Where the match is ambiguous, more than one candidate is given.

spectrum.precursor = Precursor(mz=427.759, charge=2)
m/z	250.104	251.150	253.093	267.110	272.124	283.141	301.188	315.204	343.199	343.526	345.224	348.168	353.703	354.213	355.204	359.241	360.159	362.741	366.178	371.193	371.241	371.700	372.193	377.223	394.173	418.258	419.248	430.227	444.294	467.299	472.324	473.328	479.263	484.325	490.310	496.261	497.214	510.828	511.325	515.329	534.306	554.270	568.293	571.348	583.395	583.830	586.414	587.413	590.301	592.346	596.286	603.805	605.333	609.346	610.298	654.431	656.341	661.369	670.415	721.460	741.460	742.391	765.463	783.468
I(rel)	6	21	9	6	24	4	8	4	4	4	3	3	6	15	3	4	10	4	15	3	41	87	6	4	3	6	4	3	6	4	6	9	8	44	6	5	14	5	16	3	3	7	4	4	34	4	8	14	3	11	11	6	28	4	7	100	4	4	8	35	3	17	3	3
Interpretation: AEAVLPVR [0.99]
Explained intensity: 36% | Protein: Transcription termination/antitermination protein NusA (nusA, A0AAE6KRH6) | Order not fixed by the main ion series: P6-R8
Labelled peaks:
272.124 → b3
343.199 → a4
354.213 → y3-NH3
371.193 → b4
371.241 → y3
419.248 → precursor-NH3++
467.299 → y4-NH3
484.325 → y4
583.395 → y5
654.431 → y6
765.463 → y7-H2O
783.468 → y7
Apparently also in the isolation window: IHDLMVK/2 at m/z 428.24, with b2 251.150, b3 366.178, y3 377.223, b4 479.263, y4 490.310, y5 605.333, b5 610.298, y6 742.391

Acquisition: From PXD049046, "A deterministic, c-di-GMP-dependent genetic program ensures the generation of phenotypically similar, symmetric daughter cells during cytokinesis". The sample comes from Myxococcus xanthus. The sample: material: cells; treatment: biotin 100 µM and cephalexin 35 µg/ml; time: 4 h; medium: 1% CTT liquid medium; extract: streptavidin enrichment of biotinylated proteins, on-bead tryptic digest. Enzymatic digestion was performed using trypsin. Instrument used: Orbitrap Exploris 480. Fragmentation used: HCD.